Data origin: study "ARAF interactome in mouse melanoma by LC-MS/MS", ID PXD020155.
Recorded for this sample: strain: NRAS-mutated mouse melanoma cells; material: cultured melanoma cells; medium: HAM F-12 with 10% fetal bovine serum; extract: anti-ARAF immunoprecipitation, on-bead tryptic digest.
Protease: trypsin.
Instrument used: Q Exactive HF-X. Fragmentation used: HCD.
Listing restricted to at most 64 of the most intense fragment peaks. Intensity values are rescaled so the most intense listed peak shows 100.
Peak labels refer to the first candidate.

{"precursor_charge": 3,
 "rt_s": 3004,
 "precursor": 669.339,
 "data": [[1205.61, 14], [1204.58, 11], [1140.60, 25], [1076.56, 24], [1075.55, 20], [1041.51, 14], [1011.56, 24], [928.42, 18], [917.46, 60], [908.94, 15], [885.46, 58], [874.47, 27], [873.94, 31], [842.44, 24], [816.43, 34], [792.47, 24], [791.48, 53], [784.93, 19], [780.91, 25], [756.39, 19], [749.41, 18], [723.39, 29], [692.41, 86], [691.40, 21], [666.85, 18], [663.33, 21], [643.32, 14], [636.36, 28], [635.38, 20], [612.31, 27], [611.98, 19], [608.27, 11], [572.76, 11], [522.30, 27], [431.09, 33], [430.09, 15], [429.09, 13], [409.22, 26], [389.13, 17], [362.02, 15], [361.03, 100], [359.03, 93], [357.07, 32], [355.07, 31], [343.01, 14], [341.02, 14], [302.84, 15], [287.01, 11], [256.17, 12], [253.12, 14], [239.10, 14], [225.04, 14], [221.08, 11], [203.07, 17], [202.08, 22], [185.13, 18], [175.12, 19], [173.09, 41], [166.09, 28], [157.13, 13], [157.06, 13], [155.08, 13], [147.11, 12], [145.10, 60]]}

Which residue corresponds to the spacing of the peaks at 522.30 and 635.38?
A residue mass of 113.08, that of leucine or isoleucine (L/I), matches the observed gap of 113.08.

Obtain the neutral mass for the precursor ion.
2004.995 Da, from (m/z − 1.00728) × 3.

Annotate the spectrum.
145.10 [a2], 155.08 [b2-H2O], 173.09 [b2], 175.12 [y1], 389.13 [SDAD internal], 409.22 [y3], 522.30 [y4], 608.27 [b11^2], 611.98 [y16^3], 612.31 [y16^3 iso1], 635.38 [y5], 663.33 [p-H2O^3], 666.85 [y11^2], 691.40 [y12-CH4SO^2], 692.41 [y6], 723.39 [y12^2], 780.91 [y13^2], 791.48 [y7], 816.43 [y14^2], 873.94 [y15^2], 885.46 [y16-CH4SO^2], 908.94 [y16-NH3^2], 917.46 [y16^2], 1075.55 [y9], 1076.56 [y9 iso1], 1140.60 [y10-CH4SO]

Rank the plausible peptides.
#1 ATSDADLKEHM(+15.99)VGIIFSR, probability 99%